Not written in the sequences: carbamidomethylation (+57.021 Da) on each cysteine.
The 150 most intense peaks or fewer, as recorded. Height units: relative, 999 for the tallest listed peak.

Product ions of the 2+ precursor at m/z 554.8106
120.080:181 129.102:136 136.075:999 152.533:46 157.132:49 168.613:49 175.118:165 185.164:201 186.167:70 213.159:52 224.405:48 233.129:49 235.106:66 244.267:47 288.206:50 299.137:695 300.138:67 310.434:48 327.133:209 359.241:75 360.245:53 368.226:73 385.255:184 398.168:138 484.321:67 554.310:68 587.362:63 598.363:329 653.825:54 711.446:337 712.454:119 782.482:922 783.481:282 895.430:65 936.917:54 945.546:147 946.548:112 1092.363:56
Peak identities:
  136.075 immonium Y
  175.118 y1
  235.106 int. YA
  299.137 a2
  300.138 a2 isotope
  327.133 b2
  368.226 y3-17
  385.255 y3
  398.168 b3
  484.321 y4
  598.363 y5
  711.446 y6
  712.454 y6 isotope
  782.482 y7
  783.481 y7 isotope
  945.546 y8
  946.548 y8 isotope
Top candidate: YYALNVPLR
Match confidence: confident, 99%
Precursor error: -0.9 ppm
Cleavages seen: 7 of 8
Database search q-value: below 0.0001
Source protein: Histone deacetylase (hda-3, G5ECH0)
Protein's organism: Caenorhabditis elegans
Neutral mass: 1107.607 Da

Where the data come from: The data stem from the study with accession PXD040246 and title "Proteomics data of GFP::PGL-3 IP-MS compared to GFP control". The sample comes from Caenorhabditis elegans. Sample conditions: material: embryos; treatment: heat stress (26 °C); extract: GFP-Trap immunoprecipitation. Digested with trypsin. Spectra were recorded on Orbitrap Exploris 480 using HCD fragmentation.